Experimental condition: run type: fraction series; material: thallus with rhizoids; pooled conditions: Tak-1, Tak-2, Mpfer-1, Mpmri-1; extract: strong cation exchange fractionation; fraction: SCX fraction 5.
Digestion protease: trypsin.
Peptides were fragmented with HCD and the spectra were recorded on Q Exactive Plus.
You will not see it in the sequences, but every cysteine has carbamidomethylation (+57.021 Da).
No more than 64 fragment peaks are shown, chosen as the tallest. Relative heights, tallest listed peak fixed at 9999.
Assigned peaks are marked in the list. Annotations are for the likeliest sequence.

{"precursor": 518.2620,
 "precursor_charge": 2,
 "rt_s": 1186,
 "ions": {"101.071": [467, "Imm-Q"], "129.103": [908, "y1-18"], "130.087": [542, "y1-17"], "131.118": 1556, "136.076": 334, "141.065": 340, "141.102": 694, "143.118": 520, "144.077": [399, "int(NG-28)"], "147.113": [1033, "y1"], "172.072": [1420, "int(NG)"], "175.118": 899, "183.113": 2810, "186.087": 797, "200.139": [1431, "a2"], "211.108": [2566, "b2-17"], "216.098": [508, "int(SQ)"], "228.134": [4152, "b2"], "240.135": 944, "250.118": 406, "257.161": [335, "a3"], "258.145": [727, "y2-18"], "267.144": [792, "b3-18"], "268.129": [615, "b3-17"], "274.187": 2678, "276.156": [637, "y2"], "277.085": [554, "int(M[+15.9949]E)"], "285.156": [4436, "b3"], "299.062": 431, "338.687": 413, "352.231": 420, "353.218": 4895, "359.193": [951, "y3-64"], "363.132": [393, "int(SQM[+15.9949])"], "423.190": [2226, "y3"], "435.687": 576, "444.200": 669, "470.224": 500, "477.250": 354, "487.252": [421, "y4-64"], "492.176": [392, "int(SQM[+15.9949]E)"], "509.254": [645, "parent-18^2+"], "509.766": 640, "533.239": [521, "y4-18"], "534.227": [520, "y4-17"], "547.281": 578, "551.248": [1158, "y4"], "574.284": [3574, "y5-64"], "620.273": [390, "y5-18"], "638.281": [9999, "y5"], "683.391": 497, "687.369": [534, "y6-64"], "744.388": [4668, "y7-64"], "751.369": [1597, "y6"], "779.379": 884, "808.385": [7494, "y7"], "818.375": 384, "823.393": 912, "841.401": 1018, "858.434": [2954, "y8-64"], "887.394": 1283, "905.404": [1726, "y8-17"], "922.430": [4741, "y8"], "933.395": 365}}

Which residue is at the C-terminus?
Lysine, i.e. K.

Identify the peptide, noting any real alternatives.
INGLSQM[+15.9949]EK
Conf.: 99%

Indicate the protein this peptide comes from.
ATP synthase subunit b, chloroplastic (atpF, P06291), residues 97 to 105.

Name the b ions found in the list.
b2 and b3.

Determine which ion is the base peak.
The peak at m/z 638.281 is y5: the last 5 residues (SQMEK), charge 1+.